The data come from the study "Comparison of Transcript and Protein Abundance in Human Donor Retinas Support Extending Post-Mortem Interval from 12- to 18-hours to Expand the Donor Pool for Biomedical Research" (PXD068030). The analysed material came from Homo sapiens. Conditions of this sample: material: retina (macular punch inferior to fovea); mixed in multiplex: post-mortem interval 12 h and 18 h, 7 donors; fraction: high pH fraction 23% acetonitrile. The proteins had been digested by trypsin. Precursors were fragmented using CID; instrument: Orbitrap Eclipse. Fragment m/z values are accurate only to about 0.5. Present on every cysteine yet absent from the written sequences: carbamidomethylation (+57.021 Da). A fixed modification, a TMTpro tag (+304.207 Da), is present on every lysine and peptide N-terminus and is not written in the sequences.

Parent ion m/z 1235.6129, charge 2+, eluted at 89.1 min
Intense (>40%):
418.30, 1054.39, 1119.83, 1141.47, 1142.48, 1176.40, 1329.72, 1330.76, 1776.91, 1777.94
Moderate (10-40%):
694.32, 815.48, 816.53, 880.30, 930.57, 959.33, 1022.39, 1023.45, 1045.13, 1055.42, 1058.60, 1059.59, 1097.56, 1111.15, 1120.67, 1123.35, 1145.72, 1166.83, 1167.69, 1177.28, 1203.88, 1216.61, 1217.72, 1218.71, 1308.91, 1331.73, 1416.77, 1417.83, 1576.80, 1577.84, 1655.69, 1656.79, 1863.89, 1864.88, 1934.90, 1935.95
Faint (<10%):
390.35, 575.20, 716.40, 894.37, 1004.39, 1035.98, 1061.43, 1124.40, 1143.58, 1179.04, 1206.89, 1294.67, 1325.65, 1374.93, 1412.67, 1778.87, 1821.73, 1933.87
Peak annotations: 694.32 [y7]; 894.37 [y9 +SL]; 1054.39 [y10 +C]; 1141.47 [y11 +S]; 1325.65 [y13 +AL]; 1412.67 [y14 +S]; 1655.69 [y16 +DQ]; 418.30 [b1 +L]; 716.40 [b4 +PSN]; 815.48 [b5 +V]; 930.57 [b6 +D]; 1058.60 [b7 +Q]; 1145.72 [b8 +S]; 1216.61 [b9 +A]; 1329.72 [b10 +L]; 1416.77 [b11 +S]; 1576.80 [b12 +C]; 1776.91 [b14 +SL]; 1863.89 [b15 +S]; 1934.90 [b16 +A]; 390.35 [a1]; 816.53 [b5 M+1]; 1055.42 [y10 M+1]; 1142.48 [y11 M+1]; 1330.76 [b10 M+1]; 1417.83 [b11 M+1]; 1577.84 [b12 M+1]; 1656.79 [y16 M+1]; 1777.94 [b14 M+1]; 1864.88 [b15 M+1]; 1935.95 [b16 M+1]
Proposed sequence: LPSNVDQSALSCSLSADGMLT
Probability: 99%
Calculated monoisotopic mass: 2469.2052 Da
Share of listed intensity explained: 61%
Backbone bonds with an ion: 13 of 20
Protein match: Alpha-crystallin A chain (CRYAA, P02489)
Position in protein: 120-140
Protein's organism: Homo sapiens
Cleavage: one end was not made by the enzyme
Residues whose order the peaks leave open: P2-N4, S13-L14, D17-T21